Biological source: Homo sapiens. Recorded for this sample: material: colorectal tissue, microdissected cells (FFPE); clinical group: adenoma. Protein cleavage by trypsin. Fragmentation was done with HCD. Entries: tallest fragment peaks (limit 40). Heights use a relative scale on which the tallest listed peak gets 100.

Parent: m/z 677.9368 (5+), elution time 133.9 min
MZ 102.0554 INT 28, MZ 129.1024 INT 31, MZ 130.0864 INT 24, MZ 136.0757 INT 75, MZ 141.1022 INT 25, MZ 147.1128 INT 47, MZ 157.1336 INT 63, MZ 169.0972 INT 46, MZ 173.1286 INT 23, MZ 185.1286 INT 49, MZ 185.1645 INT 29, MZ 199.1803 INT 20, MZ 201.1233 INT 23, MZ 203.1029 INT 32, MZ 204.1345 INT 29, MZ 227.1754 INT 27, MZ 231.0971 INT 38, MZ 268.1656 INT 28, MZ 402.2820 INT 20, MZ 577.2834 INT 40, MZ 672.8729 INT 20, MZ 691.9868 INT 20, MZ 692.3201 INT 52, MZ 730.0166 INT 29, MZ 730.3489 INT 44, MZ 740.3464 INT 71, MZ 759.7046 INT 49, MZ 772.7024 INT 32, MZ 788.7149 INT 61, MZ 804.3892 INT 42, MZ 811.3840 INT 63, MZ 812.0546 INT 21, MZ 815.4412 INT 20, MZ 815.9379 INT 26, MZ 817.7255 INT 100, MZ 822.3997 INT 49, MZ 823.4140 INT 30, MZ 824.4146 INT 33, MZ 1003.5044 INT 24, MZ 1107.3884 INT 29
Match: APVPGTPDSLSSGSSRDVQGTDASLDEELDRVK (probable, 90%)
Modifications: none; Chemical formula: C139H229N41O57; Mass error: +5.8 ppm; Share of listed intensity explained: 38%; Bonds covered: 9 of 32; Taxon: Homo sapiens; Precursor neutral mass: 3384.648 Da; Residues the ladder does not order: A1-P2, P4-S9, G13-L25, D26-D30, R31-V32
Peak assignments:
147.11,y1
402.28,y3
1003.50,y8
759.70,y21+++
788.71,y22+++
817.73,y23+++
169.10,b2
268.17,b3
822.40,b9
129.10,y1-H2O
130.09,y1-NH3
804.39,b9-H2O
141.10,a2
102.06,Imm-E